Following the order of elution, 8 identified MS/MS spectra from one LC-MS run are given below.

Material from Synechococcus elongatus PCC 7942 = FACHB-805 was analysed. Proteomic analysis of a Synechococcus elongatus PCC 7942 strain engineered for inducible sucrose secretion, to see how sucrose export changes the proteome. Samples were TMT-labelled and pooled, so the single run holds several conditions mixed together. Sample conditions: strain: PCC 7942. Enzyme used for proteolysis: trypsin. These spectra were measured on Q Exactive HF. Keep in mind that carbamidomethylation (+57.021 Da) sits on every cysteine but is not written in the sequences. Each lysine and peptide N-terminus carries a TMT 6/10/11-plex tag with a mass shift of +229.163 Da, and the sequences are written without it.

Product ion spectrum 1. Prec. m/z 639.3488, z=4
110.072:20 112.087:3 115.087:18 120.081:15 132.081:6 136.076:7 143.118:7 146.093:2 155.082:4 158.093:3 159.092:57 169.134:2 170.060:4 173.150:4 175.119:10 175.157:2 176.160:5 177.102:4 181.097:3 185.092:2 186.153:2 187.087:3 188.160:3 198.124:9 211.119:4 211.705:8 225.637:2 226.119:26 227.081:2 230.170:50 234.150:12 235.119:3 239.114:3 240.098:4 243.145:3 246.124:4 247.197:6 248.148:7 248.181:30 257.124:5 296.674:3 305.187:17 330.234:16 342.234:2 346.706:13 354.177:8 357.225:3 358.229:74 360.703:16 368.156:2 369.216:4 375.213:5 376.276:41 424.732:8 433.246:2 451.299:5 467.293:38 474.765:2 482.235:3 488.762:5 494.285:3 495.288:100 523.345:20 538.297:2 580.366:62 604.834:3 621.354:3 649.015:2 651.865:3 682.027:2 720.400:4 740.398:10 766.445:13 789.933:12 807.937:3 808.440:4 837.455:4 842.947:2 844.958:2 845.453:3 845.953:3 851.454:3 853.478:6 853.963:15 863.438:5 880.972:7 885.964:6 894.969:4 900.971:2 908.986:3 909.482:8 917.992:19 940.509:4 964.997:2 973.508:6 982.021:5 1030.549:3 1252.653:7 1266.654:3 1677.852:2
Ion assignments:
| m/z | ion |
|---|---|
| 376.276 | y1 +K |
| 523.345 | y2 +F |
| 580.366 | y3 +G |
| 766.445 | y4 +W |
| 853.478 | y5 +S |
| 940.509 | y6 +S |
| 1252.653 | y9 +PSQ |
| 740.398 | y11^2+ +AR |
| 789.933 | y12^2+ +V |
| 853.963 | y13^2+ +Q |
| 917.992 | y14^2+ +Q |
| 982.021 | y15^2+ +Q |
| 1030.549 | y16^2+ +P |
| 358.229 | b1 +Q |
| 495.288 | b2 +H |
| 248.148 | b2^2+ |
| 296.674 | b3^2+ +P |
| 720.400 | b4 +Q |
| 360.703 | b4^2+ |
| 424.732 | b5^2+ +Q |
| 488.762 | b6^2+ +Q |
| 538.297 | b7^2+ +V |
| 651.865 | b9^2+ +AR |
| 807.937 | b12^2+ +PSQ |
| 851.454 | b13^2+ +S |
| 894.969 | b14^2+ +S |
| 375.213 | y4-NH3^2+ |
| 844.958 | y13-H2O^2+ |
| 845.453 | y13-NH3^2+ |
| 908.986 | y14-H2O^2+ |
| 909.482 | y14-NH3^2+ |
| 973.508 | y15-NH3^2+ |
| 842.947 | b13-NH3^2+ |
| 885.964 | b14-H2O^2+ |
| 330.234 | a1 |
| 467.293 | a2 |
| 185.092 | PS internal |
| 198.124 | PQ-CO internal |
| 226.119 | PQ internal |
| 235.119 | HP internal |
| 257.124 | QQ internal |
| 354.177 | PQQ internal |
| 482.235 | PQQQ internal |
| 110.072 | imm H |
| 112.087 | imm R-NH3 |
| 120.081 | imm F |
| 159.092 | imm W |
| 230.170 | whole tag |
| 808.440 | b12^2+ isotope |
| 845.953 | y13-NH3^2+ isotope |
Candidates, best first:
* QHPQQQVARPSQSSWGFK (confidence 0.99)
PTMs: only the fixed ones
Error: +2.1 ppm
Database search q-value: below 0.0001

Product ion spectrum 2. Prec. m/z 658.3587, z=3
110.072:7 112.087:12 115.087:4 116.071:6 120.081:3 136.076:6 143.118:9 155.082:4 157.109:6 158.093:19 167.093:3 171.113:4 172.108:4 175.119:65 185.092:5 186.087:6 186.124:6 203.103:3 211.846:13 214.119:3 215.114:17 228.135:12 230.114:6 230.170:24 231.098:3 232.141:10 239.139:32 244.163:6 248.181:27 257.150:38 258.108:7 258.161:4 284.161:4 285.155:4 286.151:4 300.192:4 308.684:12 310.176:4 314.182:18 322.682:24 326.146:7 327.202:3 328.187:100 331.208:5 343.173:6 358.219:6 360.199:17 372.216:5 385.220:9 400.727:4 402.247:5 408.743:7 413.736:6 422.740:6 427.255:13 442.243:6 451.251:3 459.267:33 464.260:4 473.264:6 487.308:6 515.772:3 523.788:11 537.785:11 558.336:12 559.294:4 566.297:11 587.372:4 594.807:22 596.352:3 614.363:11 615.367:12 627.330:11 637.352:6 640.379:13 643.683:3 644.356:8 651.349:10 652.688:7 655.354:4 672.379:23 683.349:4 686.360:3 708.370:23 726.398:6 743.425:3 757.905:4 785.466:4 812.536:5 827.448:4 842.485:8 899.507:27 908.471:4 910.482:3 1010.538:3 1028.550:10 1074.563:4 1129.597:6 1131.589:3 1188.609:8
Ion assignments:
| m/z | ion |
|---|---|
| 175.119 | y1 +R |
| 360.199 | y3 +GQ |
| 459.267 | y4 +V |
| 558.336 | y5 +V |
| 672.379 | y6 +N |
| 785.466 | y7 +L |
| 842.485 | y8 +G |
| 899.507 | y9 +G |
| 1028.550 | y10 +E |
| 1129.597 | y11 +T |
| 258.161 | b2^2+ +RE |
| 644.356 | b3 +E |
| 322.682 | b3^2+ |
| 743.425 | b4 +V |
| 372.216 | b4^2+ |
| 422.740 | b5^2+ +T |
| 473.264 | b6^2+ +T |
| 1074.563 | b7 +E |
| 537.785 | b7^2+ |
| 1131.589 | b8 +G |
| 566.297 | b8^2+ |
| 1188.609 | b9 +G |
| 594.807 | b9^2+ |
| 651.349 | b10^2+ +L |
| 708.370 | b11^2+ +N |
| 757.905 | b12^2+ +V |
| 157.109 | y1-H2O |
| 158.093 | y1-NH3 |
| 286.151 | y2-NH3 |
| 343.173 | y3-NH3 |
| 442.243 | y4-NH3 |
| 655.354 | y6-NH3 |
| 1010.538 | y10-H2O |
| 627.330 | b3-NH3 |
| 726.398 | b4-NH3 |
| 827.448 | b5-NH3 |
| 413.736 | b5-H2O^2+ |
| 464.260 | b6-H2O^2+ |
| 652.688 | precursor-NH3^3+ |
| 143.118 | GL-CO internal |
| 171.113 | GL internal |
| 185.092 | TT-H2O internal |
| 186.087 | GQ internal |
| 186.124 | NV-CO internal |
| 203.103 | TT internal |
| 214.119 | NV internal |
| 228.135 | LN internal |
| 231.098 | TE internal |
| 285.155 | GLN internal |
| 327.202 | LNV internal |
| 112.087 | imm R-NH3 |
| 230.170 | whole tag |
Candidates, best first:
* REEVTTEGGLNVVGQR (confidence 0.99)
PTMs: only the fixed ones
Error: +0.1 ppm
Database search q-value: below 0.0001

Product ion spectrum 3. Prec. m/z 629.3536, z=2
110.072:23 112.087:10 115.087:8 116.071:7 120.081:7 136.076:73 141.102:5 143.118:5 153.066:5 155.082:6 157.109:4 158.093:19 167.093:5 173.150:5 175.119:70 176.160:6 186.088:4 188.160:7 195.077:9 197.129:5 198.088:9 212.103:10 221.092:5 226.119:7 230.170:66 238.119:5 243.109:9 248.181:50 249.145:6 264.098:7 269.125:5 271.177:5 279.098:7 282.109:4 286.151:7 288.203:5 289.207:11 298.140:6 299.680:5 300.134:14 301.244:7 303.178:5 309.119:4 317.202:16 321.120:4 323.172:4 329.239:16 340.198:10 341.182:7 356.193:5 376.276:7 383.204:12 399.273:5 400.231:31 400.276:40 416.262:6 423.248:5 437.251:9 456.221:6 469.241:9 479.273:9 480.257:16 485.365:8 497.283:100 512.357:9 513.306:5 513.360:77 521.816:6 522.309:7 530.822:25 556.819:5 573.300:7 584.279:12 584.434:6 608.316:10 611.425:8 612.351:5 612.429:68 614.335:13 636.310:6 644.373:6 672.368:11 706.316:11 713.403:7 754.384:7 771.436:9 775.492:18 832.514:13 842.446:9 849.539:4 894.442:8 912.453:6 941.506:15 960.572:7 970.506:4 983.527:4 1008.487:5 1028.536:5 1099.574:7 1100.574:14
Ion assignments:
| m/z | ion |
|---|---|
| 175.119 | y1 +R |
| 288.203 | y2 +L |
| 416.262 | y3 +Q |
| 644.373 | y5 +VE |
| 941.506 | y8 +PAE |
| 317.202 | b1 +S |
| 614.335 | b4 +PAE |
| 713.403 | b5 +V |
| 842.446 | b6 +E |
| 970.506 | b7 +Q |
| 157.109 | y1-H2O |
| 158.093 | y1-NH3 |
| 271.177 | y2-NH3 |
| 289.207 | a1 |
| 112.087 | imm R-NH3 |
| 230.170 | whole tag |
Candidates, best first:
* SPAEVEQLR (confidence 0.90)
PTMs: only the fixed ones
Error: -0.1 ppm
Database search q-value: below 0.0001

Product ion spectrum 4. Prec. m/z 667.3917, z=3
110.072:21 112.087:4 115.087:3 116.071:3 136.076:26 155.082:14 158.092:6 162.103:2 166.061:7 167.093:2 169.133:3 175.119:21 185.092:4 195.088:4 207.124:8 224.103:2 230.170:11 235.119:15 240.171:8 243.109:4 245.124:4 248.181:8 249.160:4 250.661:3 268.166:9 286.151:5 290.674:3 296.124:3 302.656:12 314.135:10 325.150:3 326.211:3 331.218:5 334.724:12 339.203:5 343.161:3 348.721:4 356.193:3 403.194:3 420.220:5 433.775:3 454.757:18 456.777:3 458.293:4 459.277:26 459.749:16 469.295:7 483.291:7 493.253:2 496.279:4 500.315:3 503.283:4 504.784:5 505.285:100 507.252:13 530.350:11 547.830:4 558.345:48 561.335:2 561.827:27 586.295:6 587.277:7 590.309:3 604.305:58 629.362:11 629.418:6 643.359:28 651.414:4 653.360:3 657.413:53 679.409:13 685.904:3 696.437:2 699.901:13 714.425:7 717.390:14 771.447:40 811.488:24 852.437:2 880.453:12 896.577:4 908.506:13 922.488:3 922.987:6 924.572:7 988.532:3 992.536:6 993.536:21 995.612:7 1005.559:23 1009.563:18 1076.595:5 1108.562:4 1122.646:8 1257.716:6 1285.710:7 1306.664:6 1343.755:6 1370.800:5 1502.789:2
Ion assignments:
| m/z | ion |
|---|---|
| 175.119 | y1 +R |
| 714.425 | y6 |
| 771.447 | y7 +G |
| 908.506 | y8 +H |
| 454.757 | y8^2+ |
| 1005.559 | y9 +P |
| 503.283 | y9^2+ |
| 1076.595 | y10 +A |
| 331.218 | b1 +T |
| 459.277 | b2 +Q |
| 558.345 | b3 +V |
| 657.413 | b4 +V |
| 811.488 | b6 +PG |
| 924.572 | b7 +I |
| 995.612 | b8 +A |
| 1343.755 | b12 |
| 158.092 | y1-NH3 |
| 286.151 | y2-NH3 |
| 988.532 | y9-NH3 |
| 530.350 | a3 |
| 629.418 | a4 |
| 896.577 | a7 |
| 243.109 | GGQ internal |
| 268.166 | PGI internal |
| 339.203 | PGIA internal |
| 356.193 | GGQL internal |
| 483.291 | QLIQ internal |
| 590.309 | PHGGQL internal |
| 110.072 | imm H |
| 112.087 | imm R-NH3 |
| 230.170 | whole tag |
Candidates, best first:
* TQVVPGIAPHGGQLIQR (confidence 0.99)
PTMs: only the fixed ones
Error: +0.1 ppm
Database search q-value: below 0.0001
Probably mixed in: NRPVPTDLYLPSGTSR (3+, m/z 668.04): y4 420.220, b2 500.315, y5 507.252, y6 604.305, b4 696.437, y7 717.390, y8 880.453, y9 993.536, b7 1009.563, y10 1108.562, b8 1122.646, b9 1285.710, y12 1306.664, y14 1502.789

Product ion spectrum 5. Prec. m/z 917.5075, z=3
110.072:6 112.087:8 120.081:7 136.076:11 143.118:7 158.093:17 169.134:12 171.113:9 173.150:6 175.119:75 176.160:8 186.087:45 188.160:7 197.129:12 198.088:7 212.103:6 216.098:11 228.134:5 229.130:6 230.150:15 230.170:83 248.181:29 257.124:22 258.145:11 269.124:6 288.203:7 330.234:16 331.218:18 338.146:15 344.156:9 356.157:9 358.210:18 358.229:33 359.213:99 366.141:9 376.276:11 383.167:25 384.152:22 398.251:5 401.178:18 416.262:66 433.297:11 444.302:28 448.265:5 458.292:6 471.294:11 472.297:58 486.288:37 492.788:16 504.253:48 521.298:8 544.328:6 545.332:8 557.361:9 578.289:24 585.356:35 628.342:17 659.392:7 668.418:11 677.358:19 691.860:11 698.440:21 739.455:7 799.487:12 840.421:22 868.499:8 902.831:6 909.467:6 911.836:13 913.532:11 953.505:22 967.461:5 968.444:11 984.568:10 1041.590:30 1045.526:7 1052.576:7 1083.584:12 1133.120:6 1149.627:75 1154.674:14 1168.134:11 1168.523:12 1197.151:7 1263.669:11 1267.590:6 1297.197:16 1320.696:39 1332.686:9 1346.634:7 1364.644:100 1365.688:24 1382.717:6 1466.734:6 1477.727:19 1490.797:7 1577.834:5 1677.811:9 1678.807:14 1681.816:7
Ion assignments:
| m/z | ion |
|---|---|
| 175.119 | y1 +R |
| 288.203 | y2 +L |
| 416.262 | y3 +Q |
| 628.342 | y5 +PD |
| 1382.717 | y12 |
| 691.860 | y12^2+ |
| 1083.584 | y20^2+ |
| 1133.120 | y21^2+ +V |
| 1197.151 | y22^2+ +Q |
| 358.229 | b1 +Q |
| 486.288 | b2 +Q |
| 585.356 | b3 +V |
| 698.440 | b4 +L |
| 799.487 | b5 +T |
| 913.532 | b6 +N |
| 984.568 | b7 +A |
| 1041.590 | b8 +G |
| 1154.674 | b9 +L |
| 1168.134 | b20^2+ |
| 158.093 | y1-NH3 |
| 398.251 | y3-H2O |
| 1365.688 | y12-NH3 |
| 1466.734 | y13-NH3 |
| 330.234 | a1 |
| 458.292 | a2 |
| 557.361 | a3 |
| 911.836 | precursor-NH3^3+ |
| 344.156 | TNAG internal |
| 401.178 | ANQS internal |
| 112.087 | imm R-NH3 |
| 230.170 | whole tag |
Candidates, best first:
* QQVLTNAGLLTPTANQSRPDQLR (confidence 0.99)
PTMs: only the fixed ones
Error: -1.1 ppm
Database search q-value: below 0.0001
Probably mixed in: EIPVAETTFDNSQR (2+, m/z 918.47): b2 472.297, y4 504.253, b4 668.418, b5 739.455, b6 868.499, y8 968.444, y10 1168.523, y11 1267.590, b10 1332.686, y12 1364.644, y13 1477.727

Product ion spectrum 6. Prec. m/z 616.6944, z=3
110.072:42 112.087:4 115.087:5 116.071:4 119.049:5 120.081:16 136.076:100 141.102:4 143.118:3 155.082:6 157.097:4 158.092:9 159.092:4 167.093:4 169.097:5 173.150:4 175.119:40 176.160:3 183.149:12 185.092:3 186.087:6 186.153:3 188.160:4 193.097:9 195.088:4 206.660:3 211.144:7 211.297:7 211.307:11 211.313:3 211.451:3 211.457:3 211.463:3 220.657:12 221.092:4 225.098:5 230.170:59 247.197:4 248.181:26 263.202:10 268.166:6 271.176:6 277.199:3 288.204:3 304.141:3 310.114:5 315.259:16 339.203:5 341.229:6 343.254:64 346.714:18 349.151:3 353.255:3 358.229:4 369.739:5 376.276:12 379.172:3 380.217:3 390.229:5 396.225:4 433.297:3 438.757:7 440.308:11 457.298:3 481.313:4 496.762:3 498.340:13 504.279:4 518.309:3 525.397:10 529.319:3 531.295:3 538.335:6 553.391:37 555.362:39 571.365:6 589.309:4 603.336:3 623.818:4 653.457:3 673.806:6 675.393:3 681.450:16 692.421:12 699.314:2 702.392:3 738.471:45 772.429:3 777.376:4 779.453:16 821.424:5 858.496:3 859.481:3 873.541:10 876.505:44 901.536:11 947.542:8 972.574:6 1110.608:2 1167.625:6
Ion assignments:
| m/z | ion |
|---|---|
| 175.119 | y1 +R |
| 288.204 | y2 +I |
| 498.340 | y4 +PL |
| 555.362 | y5 +G |
| 692.421 | y6 +H |
| 346.714 | y6^2+ |
| 779.453 | y7 +S |
| 390.229 | y7^2+ |
| 876.505 | y8 +P |
| 438.757 | y8^2+ |
| 947.542 | y9 +A |
| 1110.608 | y10 +Y |
| 1167.625 | y11 +G |
| 343.254 | b1 +L |
| 440.308 | b2 +P |
| 553.391 | b3 +I |
| 681.450 | b4 +Q |
| 738.471 | b5 +G |
| 901.536 | b6 +Y |
| 972.574 | b7 +A |
| 158.092 | y1-NH3 |
| 271.176 | y2-NH3 |
| 481.313 | y4-NH3 |
| 538.335 | y5-NH3 |
| 675.393 | y6-NH3 |
| 858.496 | y8-H2O |
| 859.481 | y8-NH3 |
| 772.429 | b13-NH3^2+ |
| 315.259 | a1 |
| 525.397 | a3 |
| 653.457 | a4 |
| 873.541 | a6 |
| 141.102 | AP-CO internal |
| 155.082 | GP internal |
| 157.097 | PS-CO internal |
| 167.093 | HG-CO internal |
| 169.097 | AP internal |
| 183.149 | PI-CO internal |
| 185.092 | PS internal |
| 186.087 | QG internal |
| 193.097 | GY-CO internal |
| 195.088 | HG internal |
| 211.144 | PI internal |
| 221.092 | GY internal |
| 225.098 | SH internal |
| 268.166 | GPL internal |
| 339.203 | PIQ internal |
| 349.151 | QGY internal |
| 379.172 | PSHG internal |
| 396.225 | PIQG internal |
| 589.309 | PSHGPL internal |
| 110.072 | imm H |
| 112.087 | imm R-NH3 |
| 136.076 | imm Y |
| 230.170 | whole tag |
Candidates, best first:
* LPIQGYAPSHGPLIR (confidence 0.99)
PTMs: only the fixed ones
Error: -0.4 ppm
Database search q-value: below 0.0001

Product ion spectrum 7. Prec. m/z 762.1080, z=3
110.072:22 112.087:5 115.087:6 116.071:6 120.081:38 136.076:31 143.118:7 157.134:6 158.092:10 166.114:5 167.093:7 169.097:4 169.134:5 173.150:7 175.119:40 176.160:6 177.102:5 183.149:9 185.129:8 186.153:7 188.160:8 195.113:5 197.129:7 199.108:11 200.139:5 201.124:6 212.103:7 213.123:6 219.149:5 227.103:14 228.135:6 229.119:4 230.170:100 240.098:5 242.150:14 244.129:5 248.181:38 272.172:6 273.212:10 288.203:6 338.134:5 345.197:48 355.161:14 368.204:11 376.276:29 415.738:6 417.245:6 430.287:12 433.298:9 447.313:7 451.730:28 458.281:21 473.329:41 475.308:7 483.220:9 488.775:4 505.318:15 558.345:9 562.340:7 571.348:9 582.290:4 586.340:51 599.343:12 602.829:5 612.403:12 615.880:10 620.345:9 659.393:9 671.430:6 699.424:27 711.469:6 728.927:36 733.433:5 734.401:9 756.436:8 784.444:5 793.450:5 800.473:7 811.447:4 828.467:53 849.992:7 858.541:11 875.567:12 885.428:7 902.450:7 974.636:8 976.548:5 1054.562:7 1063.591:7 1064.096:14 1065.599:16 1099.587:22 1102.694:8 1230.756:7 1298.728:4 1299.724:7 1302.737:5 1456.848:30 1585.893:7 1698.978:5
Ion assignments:
| m/z | ion |
|---|---|
| 376.276 | y1 +K |
| 473.329 | y2 +P |
| 875.567 | y5 +FVR |
| 974.636 | y6 +V |
| 1102.694 | y7 +Q |
| 1230.756 | y8 +Q |
| 615.880 | y8^2+ |
| 1456.848 | y10 +PE |
| 728.927 | y10^2+ |
| 1585.893 | y11 +E |
| 793.450 | y11^2+ |
| 1698.978 | y12 +L |
| 849.992 | y12^2+ |
| 345.197 | b1 +D |
| 458.281 | b2 +L |
| 586.340 | b3 +Q |
| 699.424 | b4 +L |
| 828.467 | b5 +E |
| 1054.562 | b7 +PE |
| 612.403 | y3-NH3 |
| 711.469 | y4-NH3 |
| 858.541 | y5-NH3 |
| 784.444 | y11-H2O^2+ |
| 811.447 | b5-NH3 |
| 430.287 | a2 |
| 558.345 | a3 |
| 671.430 | a4 |
| 800.473 | a5 |
| 756.436 | precursor-NH3^3+ |
| 199.108 | EP-CO internal |
| 200.139 | QV-CO internal |
| 227.103 | EP internal |
| 228.135 | QV internal |
| 242.150 | LQ internal |
| 355.161 | PEQ internal |
| 483.220 | PEQQ internal |
| 582.290 | PEQQV internal |
| 112.087 | imm R-NH3 |
| 120.081 | imm F |
| 230.170 | whole tag |
Candidates, best first:
* DLQLEPEQQVFVRPK (confidence 0.99)
PTMs: only the fixed ones
Error: +1.3 ppm
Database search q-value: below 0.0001

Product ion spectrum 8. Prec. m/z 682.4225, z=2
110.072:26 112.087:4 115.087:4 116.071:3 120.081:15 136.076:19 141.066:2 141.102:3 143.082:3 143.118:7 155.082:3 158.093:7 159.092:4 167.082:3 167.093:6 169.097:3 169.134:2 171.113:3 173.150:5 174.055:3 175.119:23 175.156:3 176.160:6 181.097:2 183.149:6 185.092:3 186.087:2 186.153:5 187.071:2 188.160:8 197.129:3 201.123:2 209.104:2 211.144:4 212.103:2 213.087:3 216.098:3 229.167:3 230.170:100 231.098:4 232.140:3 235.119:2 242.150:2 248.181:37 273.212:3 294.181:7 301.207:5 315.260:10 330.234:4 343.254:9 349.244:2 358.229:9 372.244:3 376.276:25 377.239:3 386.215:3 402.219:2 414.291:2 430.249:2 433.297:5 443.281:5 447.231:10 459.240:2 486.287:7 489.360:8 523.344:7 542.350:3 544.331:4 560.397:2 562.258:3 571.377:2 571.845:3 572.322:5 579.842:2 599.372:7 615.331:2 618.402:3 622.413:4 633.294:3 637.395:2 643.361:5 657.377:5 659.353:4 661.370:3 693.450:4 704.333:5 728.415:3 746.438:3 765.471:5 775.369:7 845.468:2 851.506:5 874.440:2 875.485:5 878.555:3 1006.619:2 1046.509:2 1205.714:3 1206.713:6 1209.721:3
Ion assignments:
| m/z | ion |
|---|---|
| 376.276 | y1 +K |
| 489.360 | y2 +L |
| 618.402 | y3 +E |
| 765.471 | y4 +F |
| 878.555 | y5 +L |
| 1006.619 | y6 +Q |
| 358.229 | b1 +Q |
| 486.287 | b2 +Q |
| 599.372 | b3 +L |
| 746.438 | b4 +F |
| 875.485 | b5 +E |
| 330.234 | a1 |
| 571.377 | a3 |
| 120.081 | imm F |
| 230.170 | whole tag |
Candidates, best first:
* QQLFELK (confidence 0.99)
PTMs: only the fixed ones
Error: +2.0 ppm
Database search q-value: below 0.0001